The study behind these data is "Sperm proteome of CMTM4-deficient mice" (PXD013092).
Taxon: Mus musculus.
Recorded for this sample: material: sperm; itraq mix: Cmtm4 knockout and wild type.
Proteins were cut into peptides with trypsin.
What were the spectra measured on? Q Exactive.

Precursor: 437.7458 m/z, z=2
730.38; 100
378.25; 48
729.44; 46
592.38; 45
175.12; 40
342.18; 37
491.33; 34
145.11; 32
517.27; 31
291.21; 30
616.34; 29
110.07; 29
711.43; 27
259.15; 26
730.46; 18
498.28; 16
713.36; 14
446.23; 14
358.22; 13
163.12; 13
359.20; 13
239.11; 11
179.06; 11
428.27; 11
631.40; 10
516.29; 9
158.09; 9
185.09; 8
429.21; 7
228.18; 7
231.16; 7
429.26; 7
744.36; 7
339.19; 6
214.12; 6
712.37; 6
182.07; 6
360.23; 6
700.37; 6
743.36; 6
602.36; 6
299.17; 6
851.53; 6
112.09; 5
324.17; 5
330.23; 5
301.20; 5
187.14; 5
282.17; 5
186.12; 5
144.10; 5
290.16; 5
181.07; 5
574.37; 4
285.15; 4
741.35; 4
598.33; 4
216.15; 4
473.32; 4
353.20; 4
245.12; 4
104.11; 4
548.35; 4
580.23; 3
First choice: (itraq4)-NVASPSR (99%)
Formula: C33[13C]3H63N12[15N]O12
Precursor mass error: -2.2 ppm
Share of listed intensity explained: 34%
Cleavages seen: 5 of 6
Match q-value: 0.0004
Order not shown by the fragments: P5-S6
Peak labels:
112.09	imm(R-NH3)
145.11	intact tag
158.09	y(1)-NH3
175.12	y(1)
231.16	a(1)
245.12	y(2)-NH3
259.15	b(1)
330.23	a(2)
342.18	y(3)-NH3
358.22	b(2)
359.20	y(3)
429.21	y(4)-NH3
429.26	b(3)
446.23	y(4)
498.28	b(4)-H2O
516.29	b(4)
517.27	y(5)
598.33	y(6)-H2O
616.34	y(6)
700.37	b(6)